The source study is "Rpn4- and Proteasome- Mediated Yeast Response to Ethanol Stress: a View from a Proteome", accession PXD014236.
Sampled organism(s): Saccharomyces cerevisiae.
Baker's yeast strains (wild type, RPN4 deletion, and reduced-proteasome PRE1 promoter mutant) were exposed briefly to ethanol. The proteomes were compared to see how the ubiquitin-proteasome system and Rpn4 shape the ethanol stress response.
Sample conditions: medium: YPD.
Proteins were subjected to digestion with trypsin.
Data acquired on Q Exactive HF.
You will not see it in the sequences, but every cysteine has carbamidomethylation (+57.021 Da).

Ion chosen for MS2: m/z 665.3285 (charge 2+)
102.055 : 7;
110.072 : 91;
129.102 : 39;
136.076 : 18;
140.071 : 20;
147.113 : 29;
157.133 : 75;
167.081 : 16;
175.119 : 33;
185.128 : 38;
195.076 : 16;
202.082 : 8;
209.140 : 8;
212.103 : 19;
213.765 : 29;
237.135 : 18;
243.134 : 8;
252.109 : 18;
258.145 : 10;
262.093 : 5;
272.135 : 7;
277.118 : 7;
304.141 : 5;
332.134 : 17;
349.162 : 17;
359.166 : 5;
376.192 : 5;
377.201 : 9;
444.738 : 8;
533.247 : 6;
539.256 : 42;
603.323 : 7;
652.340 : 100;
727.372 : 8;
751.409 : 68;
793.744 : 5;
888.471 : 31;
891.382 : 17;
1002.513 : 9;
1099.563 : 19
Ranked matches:
#1 ETPNHVLYSNR - almost certain
PTMs: none
Elemental formula: C57H88N18O19
Calculated monoisotopic mass: 1328.6473 Da
Organism: Saccharomyces cerevisiae
Peptide ends: one end was not made by the enzyme
Residues the ladder does not order: E1-T2, S9-N10
Fragment annotation:
102.055 : 7 = a1;
110.072 : 91 = immonium H;
129.102 : 39 = ?;
136.076 : 18 = immonium Y;
140.071 : 20 = ?;
147.113 : 29 = ?;
157.133 : 75 = ?;
167.081 : 16 = ?;
175.119 : 33 = y1;
185.128 : 38 = ?;
195.076 : 16 = ?;
202.082 : 8 = internal-SN;
209.140 : 8 = internal-HV-CO;
212.103 : 19 = internal-PN;
213.765 : 29 = ?;
237.135 : 18 = internal-HV;
243.134 : 8 = ?;
252.109 : 18 = internal-NH;
258.145 : 10 = ?;
262.093 : 5 = ?;
272.135 : 7 = y2-NH3;
277.118 : 7 = ?;
304.141 : 5 = ?;
332.134 : 17 = ?;
349.162 : 17 = internal-PNH;
359.166 : 5 = y3-NH3;
376.192 : 5 = y3;
377.201 : 9 = ?;
444.738 : 8 = y7²⁺;
533.247 : 6 = ?;
539.256 : 42 = y4;
603.323 : 7 = ?;
652.340 : 100 = y5;
727.372 : 8 = ?;
751.409 : 68 = y6;
793.744 : 5 = ?;
888.471 : 31 = y7;
891.382 : 17 = ?;
1002.513 : 9 = y8;
1099.563 : 19 = y9